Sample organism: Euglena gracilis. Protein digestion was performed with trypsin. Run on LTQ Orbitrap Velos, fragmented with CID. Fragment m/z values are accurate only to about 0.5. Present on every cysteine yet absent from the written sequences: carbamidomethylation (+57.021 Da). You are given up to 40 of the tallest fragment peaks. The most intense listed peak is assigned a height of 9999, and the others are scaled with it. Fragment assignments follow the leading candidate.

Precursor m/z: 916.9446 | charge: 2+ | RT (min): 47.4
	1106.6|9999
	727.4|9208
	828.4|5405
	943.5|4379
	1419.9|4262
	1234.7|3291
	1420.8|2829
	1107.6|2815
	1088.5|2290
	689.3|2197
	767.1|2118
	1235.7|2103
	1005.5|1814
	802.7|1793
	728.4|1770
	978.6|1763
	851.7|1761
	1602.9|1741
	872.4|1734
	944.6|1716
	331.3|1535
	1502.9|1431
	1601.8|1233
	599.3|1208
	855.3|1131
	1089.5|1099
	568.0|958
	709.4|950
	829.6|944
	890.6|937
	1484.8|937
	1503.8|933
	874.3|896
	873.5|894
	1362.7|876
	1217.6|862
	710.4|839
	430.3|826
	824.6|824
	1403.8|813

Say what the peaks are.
[(331.3, "y3"), (430.3, "y4"), (828.4, "y8"), (943.5, "y9"), (1106.6, "y10"), (1234.7, "y11"), (1362.7, "y12"), (1419.9, "y13"), (767.1, "y14 2+"), (802.7, "y15 2+"), (599.3, "b7"), (890.6, "b9"), (1005.5, "b10"), (1502.9, "b15"), (1601.8, "b16"), (1217.6, "y11-NH3"), (709.4, "b8-H2O"), (872.4, "b9-H2O"), (1088.5, "b11-H2O"), (1484.8, "b15-H2O"), (727.4, "y7 or b8"), (829.6, "y8 M+1"), (944.6, "y9 M+1"), (1107.6, "y10 M+1"), (1235.7, "y11 M+1"), (1420.8, "y13 M+1"), (1503.8, "b15 M+1")]

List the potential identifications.
GGDALGQQYDTPEAVVGR
ID confidence: 0.99